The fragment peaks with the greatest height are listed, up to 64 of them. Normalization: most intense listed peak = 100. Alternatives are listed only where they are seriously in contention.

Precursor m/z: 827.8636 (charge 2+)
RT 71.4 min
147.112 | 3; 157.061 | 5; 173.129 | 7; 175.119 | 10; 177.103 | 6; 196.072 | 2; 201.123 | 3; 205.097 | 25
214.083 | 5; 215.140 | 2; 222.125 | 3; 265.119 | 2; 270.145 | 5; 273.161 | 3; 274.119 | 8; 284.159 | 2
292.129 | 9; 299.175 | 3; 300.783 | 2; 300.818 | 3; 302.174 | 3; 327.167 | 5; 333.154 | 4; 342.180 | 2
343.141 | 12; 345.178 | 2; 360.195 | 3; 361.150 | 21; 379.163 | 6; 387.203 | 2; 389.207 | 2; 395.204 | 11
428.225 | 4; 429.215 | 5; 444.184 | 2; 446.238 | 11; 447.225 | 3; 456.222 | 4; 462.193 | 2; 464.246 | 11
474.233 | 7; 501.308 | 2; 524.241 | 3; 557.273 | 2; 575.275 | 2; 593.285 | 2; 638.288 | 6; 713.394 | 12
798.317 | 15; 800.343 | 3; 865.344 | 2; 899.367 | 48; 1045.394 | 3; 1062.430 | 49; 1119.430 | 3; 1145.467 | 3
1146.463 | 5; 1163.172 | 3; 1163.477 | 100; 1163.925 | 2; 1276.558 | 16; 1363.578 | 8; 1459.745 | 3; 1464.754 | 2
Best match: FGSSITYTC(cam)NEGYR
Probability correct: 0.99
Precursor error: +2.0 ppm
Share of listed intensity explained: 72%
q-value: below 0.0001
Residues the ladder does not order: F1-G2, G12-Y13
Fragment annotation: int SI-CO = 173.129 | y1 = 175.119 | a2 = 177.103 | int SI = 201.123 | b2 = 205.097 | int IT = 215.140 | int TY = 265.119 | b3-H2O = 274.119 | b3 = 292.129 | int GSSI = 345.178 | b4-H2O = 361.150 | b4 = 379.163 | y3 = 395.204 | b5-H2O = 474.233 | y4 = 524.241 | b6-H2O = 575.275 | y5 = 638.288 | y6 = 798.317 | y7 = 899.367 | y8-NH3 = 1045.394 | y8 = 1062.430 | y9-H2O = 1145.467 | y9-H2O M+1 = 1146.463 | y9 = 1163.477 | y10 = 1276.558 | y11 = 1363.578

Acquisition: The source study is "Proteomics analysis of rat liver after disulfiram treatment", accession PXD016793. Origin (species): Rattus norvegicus. Protease: trypsin. MS instrument: Q Exactive | fragmentation: HCD.